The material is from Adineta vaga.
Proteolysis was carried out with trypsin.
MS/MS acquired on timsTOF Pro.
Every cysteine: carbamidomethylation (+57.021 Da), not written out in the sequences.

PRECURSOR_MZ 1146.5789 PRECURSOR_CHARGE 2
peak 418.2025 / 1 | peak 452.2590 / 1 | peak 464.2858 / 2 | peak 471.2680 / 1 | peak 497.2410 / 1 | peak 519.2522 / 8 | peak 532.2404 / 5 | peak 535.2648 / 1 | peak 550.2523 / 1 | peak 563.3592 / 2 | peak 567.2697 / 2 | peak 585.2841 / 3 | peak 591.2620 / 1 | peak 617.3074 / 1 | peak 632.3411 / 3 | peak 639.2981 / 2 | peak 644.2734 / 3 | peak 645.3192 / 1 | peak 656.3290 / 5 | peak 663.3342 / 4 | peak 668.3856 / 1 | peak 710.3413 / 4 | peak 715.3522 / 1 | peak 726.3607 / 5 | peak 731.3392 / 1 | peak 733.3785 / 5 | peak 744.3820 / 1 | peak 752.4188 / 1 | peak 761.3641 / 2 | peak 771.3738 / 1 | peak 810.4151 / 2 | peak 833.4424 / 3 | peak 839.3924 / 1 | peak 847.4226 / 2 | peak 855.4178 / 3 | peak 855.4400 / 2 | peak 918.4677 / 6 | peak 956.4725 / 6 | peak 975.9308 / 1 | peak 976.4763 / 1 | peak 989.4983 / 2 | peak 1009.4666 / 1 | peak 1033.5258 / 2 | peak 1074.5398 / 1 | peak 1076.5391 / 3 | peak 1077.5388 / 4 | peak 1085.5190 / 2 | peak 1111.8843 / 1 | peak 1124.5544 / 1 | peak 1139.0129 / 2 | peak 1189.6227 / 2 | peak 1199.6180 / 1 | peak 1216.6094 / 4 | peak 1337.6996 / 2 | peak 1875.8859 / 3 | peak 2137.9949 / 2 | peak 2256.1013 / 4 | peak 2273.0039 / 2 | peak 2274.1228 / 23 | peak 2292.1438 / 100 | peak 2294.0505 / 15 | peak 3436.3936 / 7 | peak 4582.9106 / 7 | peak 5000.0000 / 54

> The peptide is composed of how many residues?
Residue count: 21.

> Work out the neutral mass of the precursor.
2291.143 Da. Working: subtract the proton mass 1.00728 from the m/z, then multiply by 2.

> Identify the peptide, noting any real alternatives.
QVLEDAAQTFLSAANTITNER
Certainty: confident, 99%

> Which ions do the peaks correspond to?
ion	m/z
prec+	2292.14
y4+	519.25
b9+	956.47
y8+	918.47
y6+	733.38
b6+	656.33
b11+	1216.61
b7-NH3+	710.34
y10+ isotope	1077.54
y5+	632.34
y10+	1076.54
b5+	585.28
b8+	855.42
y15-NH3++	810.42
y9+	989.50
y7+	847.42
b10-H2O+	1085.52
y11+	1189.62
b5-H2O+	567.27
b6-NH3+	639.30
b4-H2O+	452.26
b11-NH3+	1199.62
y3+	418.20
y18++	976.48

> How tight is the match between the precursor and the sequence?
The m/z should be 1146.5770 in theory, so the error is +1.7 ppm.

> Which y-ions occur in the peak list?
y3, y4, y5, y6, y7, y8, y9, y10, y11 and y18.

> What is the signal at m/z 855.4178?
It is b8+ at m/z 855.4178: the first 8 residues (QVLEDAAQ), charge 1+.